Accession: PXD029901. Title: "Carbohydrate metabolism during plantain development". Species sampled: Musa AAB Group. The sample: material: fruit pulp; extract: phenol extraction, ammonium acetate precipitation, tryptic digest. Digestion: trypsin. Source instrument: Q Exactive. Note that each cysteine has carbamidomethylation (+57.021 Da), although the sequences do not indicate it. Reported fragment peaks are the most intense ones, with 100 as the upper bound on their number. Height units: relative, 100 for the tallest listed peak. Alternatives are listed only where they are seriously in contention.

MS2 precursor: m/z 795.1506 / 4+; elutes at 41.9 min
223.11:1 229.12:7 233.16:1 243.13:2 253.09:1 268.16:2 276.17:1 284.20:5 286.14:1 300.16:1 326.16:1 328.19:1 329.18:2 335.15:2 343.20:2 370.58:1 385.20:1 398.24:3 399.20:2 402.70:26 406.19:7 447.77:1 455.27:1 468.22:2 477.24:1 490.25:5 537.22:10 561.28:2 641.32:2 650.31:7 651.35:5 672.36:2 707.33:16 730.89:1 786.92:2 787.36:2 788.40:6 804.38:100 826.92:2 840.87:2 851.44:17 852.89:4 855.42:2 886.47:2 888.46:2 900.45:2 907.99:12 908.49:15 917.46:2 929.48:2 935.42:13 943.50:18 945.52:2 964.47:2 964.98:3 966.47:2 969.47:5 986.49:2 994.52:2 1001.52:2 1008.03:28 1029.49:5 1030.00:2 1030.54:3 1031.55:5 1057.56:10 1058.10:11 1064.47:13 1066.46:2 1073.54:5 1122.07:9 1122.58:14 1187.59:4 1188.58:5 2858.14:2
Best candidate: VKDLSQADFGRLEIELAEVEMPGLMACR
Match probability: 0.99
Precursor mass error: +2.0 ppm | Explained intensity: 75% | Bonds covered: 14 of 27 | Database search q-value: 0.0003 | Precursor neutral mass: 3176.573 Da | Order not shown by the fragments: V1-D3, L4-I14, C27-R28
Peak labels:
229.12,int(DL)
243.13,int(LE)
268.16,int(PGL)
300.16,int(AEV)
329.18,int(LSQ)
335.15,y2
343.20,b3
399.20,int(MPGL)
402.70,y7(2+)
406.19,y3
468.22,y8(2+)
537.22,y4
650.31,y5
672.36,b18(3+)
707.33,y6
786.92,b14(2+)
787.36,y7-NH3
804.38,y7
851.44,b15(2+)
907.99,b16(2+)
908.49,b16(2+)+i
935.42,y8
943.50,b17(2+)
986.49,b9-H2O
1008.03,b18(2+)
1057.56,b19(2+)
1064.47,y9
1122.07,b20(2+)
1122.58,b20(2+)+i
1187.59,b21(2+)